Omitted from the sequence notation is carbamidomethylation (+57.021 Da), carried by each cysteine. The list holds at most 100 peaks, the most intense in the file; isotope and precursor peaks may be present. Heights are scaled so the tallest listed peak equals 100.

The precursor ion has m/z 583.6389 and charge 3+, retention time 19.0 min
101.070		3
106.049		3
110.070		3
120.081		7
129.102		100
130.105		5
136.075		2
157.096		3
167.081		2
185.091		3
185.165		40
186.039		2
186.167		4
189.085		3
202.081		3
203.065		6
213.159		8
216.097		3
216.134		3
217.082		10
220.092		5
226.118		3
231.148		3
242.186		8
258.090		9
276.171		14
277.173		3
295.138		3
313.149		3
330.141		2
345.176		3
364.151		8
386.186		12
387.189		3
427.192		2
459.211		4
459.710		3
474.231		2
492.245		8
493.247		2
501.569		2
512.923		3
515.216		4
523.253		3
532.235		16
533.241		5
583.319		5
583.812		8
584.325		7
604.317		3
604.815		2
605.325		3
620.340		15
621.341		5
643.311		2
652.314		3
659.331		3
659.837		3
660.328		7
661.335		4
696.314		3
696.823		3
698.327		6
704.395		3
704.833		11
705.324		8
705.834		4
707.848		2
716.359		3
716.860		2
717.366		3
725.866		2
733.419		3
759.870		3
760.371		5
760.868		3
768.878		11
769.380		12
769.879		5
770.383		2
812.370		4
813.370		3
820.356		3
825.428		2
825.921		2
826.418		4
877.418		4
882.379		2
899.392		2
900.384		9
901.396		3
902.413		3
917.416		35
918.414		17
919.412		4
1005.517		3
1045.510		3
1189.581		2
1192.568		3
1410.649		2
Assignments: 101.070 [immonium Q] | 106.049 [y1] | 120.081 [immonium F] | 185.165 [a2] | 186.167 [a2 isotope] | 202.081 [y2-H2O] | 203.065 [y2-NH3] | 213.159 [b2] | 220.092 [y2] | 295.138 [internal PSQ-H2O] | 313.149 [internal PSQ] | 330.141 [y3-H2O] | 345.176 [internal KSE] | 364.151 [internal SEF] | 386.186 [internal KPC] | 387.189 [internal KPC isotope] | 427.192 [internal PSQN] | 459.211 [y8++] | 459.710 [y8++ isotope] | 492.245 [internal KSEF] | 493.247 [internal KSEF isotope] | 512.923 [y13+++] | 515.216 [y5-NH3] | 523.253 [y9++] | 532.235 [y5] | 533.241 [y5 isotope] | 643.311 [y6-NH3] | 652.314 [y11-H2O++] | 660.328 [y6] | 661.335 [y6 isotope] | 696.314 [y12-NH3++] | 698.327 [internal PCKPSQ] | 704.395 [b6] | 704.833 [y12++] | 759.870 [y13-H2O++] | 760.371 [y13-NH3++] | 760.868 [y13-NH3++ isotope] | 768.878 [y13++] | 769.380 [y13++ isotope] | 769.879 [y13++ 2nd isotope] | 770.383 [y13++ 3rd isotope] | 820.356 [y7] | 825.428 [y14++] | 899.392 [y8-H2O] | 900.384 [y8-NH3] | 917.416 [y8] | 918.414 [y8 isotope] | 919.412 [y8 2nd isotope] | 1045.510 [y9] | 1192.568 [y10]
Sequence: VLKSEFKPCKPSQNS (99%)
Mods: only the fixed ones; Calculated mass: 1747.8927 Da; Cleavages seen: 11 of 14

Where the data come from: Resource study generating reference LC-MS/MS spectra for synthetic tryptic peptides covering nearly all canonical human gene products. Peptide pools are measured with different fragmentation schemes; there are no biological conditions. Conditions of this sample: run type: standard. Frag. method: HCD. Source: synthetic peptides.